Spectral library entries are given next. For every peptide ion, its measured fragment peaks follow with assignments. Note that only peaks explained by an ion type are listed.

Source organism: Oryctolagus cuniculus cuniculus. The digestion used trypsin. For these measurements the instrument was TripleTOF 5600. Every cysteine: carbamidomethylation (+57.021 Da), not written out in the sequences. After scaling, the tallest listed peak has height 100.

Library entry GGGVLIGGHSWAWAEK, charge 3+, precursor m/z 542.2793
102.055	25	imm(E)
110.071	100	imm(H)
129.101	96	y1-H2O
130.084	31	y1-NH3
147.114	23	y1
159.091	31	imm(W)
172.074	29	b3
243.146	78	a4
252.110	42	internal GGH
258.139	54	y4-H2O++
271.137	32	b4
276.154	37	y2
329.158	35	internal AWA
347.189	41	y3
533.270	50	y4
604.310	51	y5
790.399	26	y6
877.423	47	y7
1128.523	39	y10
Posterior probability: 99%

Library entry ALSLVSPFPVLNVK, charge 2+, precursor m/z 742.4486
120.082	12	imm(F)
157.135	32	a2
169.134	21	internal PV-CO
173.129	23	internal LS-CO
185.129	38	b2
197.129	33	internal PV
201.124	31	internal LS
217.135	24	internal PF-CO
228.135	15	internal LN
245.129	37	internal PF
254.151	92	b3-H2O
272.162	57	b3
300.193	18	internal SLV
310.214	26	internal PVL
314.153	15	internal SPF-H2O
327.203	11	internal VLN
332.162	12	internal SPF
342.183	14	internal PFP
343.198	17	y3-NH3
360.227	28	y3
367.234	30	b4-H2O
385.246	11	b4
424.257	46	internal PVLN
441.249	18	internal PFPV
473.308	39	y4
523.326	25	internal PVLNV
554.340	12	internal PFPVL
652.404	12	y6-NH3
669.431	100	y6
816.503	19	y7
913.553	67	y8
1000.584	79	y9
1099.661	26	y10
Posterior probability: 99%

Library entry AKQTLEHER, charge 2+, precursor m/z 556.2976
110.071	7	imm(H)
175.116	15	y1
267.106	12	internal EH
304.159	6	y2
328.194	13	b3
424.196	4	y3-NH3
441.218	50	y3
542.326	8	b5
553.245	4	y4-NH3
570.272	19	y4
683.337	27	y5
767.367	6	y6-NH3
784.396	94	y6
894.442	12	y7-H2O
895.427	39	y7-NH3
912.454	100	y7
Posterior probability: 99%